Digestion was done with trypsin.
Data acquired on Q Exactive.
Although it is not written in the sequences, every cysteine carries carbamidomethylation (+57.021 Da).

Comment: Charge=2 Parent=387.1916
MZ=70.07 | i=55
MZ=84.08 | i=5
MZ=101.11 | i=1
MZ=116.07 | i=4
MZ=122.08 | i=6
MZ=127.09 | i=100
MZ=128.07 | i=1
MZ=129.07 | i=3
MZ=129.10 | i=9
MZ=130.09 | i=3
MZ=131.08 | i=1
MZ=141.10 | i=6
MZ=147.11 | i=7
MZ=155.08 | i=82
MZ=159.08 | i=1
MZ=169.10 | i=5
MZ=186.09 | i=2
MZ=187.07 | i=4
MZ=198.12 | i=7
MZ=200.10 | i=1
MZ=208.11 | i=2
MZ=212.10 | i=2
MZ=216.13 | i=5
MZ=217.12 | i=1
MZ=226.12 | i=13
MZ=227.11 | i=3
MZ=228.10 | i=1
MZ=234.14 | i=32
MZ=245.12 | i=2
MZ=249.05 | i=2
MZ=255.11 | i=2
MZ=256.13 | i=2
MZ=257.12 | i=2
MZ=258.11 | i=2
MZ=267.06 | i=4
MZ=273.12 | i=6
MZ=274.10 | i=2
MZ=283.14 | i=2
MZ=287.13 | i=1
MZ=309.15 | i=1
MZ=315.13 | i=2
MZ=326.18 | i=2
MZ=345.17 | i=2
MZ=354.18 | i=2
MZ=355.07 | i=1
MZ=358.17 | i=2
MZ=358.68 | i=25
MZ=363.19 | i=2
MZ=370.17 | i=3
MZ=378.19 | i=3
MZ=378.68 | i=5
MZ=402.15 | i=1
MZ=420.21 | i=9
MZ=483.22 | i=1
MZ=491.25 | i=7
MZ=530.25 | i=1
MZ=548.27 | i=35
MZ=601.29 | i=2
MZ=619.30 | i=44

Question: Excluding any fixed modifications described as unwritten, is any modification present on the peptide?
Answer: None.

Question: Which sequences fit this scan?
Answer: GPAGAGESK (0.99)

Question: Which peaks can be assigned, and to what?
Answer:
ion	m/z
imm(P)	70.07
imm(K-NH3)	84.08
imm(K)	101.11
a2	127.09
internal AG	129.07
y1-H2O	129.10
y1-NH3	130.09
internal PA-CO	141.10
y1	147.11
b2	155.08
internal GE-CO	159.08
internal PA	169.10
internal GAG	186.09
internal GE	187.07
a3	198.12
internal AGA	200.10
b3-H2O	208.11
y2-H2O	216.13
y2-NH3	217.12
b3	226.12
y2	234.14
internal AGAG	257.12
internal AGE	258.11
internal GES	274.10
b4	283.14
internal GAGE	315.13
a5	326.18
y3-H2O	345.17
b5	354.18
y8++	358.68
y3	363.19
precursor-H2O++	378.19
precursor-NH3++	378.68
y4	420.21
internal PAGAGE	483.22
y5	491.25
y6-H2O	530.25
y6	548.27
y7-H2O	601.29
y7	619.30

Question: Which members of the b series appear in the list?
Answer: b2, b3, b4 and b5.

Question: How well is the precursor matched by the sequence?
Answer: The theoretical m/z is 387.1930, which gives an error of -3.7 ppm.

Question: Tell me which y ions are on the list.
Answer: y1, y2, y3, y4, y5, y6, y7 and y8.

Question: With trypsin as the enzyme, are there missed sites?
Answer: No missed cleavages.